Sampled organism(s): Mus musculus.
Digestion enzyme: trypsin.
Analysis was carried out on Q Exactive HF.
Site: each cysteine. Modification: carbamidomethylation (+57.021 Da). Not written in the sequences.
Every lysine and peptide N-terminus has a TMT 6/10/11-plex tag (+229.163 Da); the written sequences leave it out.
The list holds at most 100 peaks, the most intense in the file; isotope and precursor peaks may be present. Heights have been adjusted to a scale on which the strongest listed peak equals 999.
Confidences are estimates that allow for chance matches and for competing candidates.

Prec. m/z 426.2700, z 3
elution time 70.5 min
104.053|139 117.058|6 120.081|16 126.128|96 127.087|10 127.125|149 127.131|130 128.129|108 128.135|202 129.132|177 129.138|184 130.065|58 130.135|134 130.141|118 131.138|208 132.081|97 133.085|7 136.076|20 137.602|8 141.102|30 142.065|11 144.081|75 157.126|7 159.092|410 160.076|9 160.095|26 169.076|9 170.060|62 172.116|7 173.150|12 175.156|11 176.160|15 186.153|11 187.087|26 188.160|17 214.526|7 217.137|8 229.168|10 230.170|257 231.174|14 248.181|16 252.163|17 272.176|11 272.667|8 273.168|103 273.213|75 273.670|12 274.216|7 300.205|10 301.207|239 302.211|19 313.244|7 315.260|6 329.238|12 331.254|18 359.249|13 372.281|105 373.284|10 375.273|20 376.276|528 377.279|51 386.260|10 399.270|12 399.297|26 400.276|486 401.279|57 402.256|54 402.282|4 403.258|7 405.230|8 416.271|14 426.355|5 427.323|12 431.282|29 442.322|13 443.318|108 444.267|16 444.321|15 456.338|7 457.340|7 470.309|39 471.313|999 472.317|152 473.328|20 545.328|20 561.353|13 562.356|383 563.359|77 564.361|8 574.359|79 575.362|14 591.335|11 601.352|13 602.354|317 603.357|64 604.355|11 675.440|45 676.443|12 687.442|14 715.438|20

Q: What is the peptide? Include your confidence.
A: AVAMLWK
Confidence: very strong, 99%

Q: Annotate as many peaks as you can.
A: 376.276 [y1], 562.356 [y2], 675.440 [y3], 301.207 [b1], 400.276 [b2], 471.313 [b3], 602.354 [b4], 715.438 [b5], 359.249 [y1-17], 545.328 [y2-17], 273.168 [y2-17^2+], 273.213 [a1], 372.281 [a2], 443.318 [a3], 574.359 [a4], 687.442 [a5], 104.053 [imm M], 159.092 [imm W], 230.170 [whole tag], 126.128 [reporter ion], 127.125 [reporter ion], 127.131 [reporter ion], 128.129 [reporter ion], 128.135 [reporter ion], 129.132 [reporter ion], 129.138 [reporter ion], 130.135 [reporter ion], 130.141 [reporter ion], 131.138 [reporter ion], 160.095 [imm W M+1], 231.174 [whole tag M+1], 273.670 [y2-17^2+ M+1], 274.216 [a1 M+1], 302.211 [b1 M+1], 373.284 [a2 M+1], 377.279 [y1 M+1], 401.279 [b2 M+1], 402.282 [b2 M+2], 444.321 [a3 M+1], 472.317 [b3 M+1], 563.359 [y2 M+1], 564.361 [y2 M+2], 575.362 [a4 M+1], 603.357 [b4 M+1], 604.355 [b4 M+2], 676.443 [y3 M+1]

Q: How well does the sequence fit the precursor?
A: The calculated m/z comes out at 426.2666, for an error of +8.0 ppm.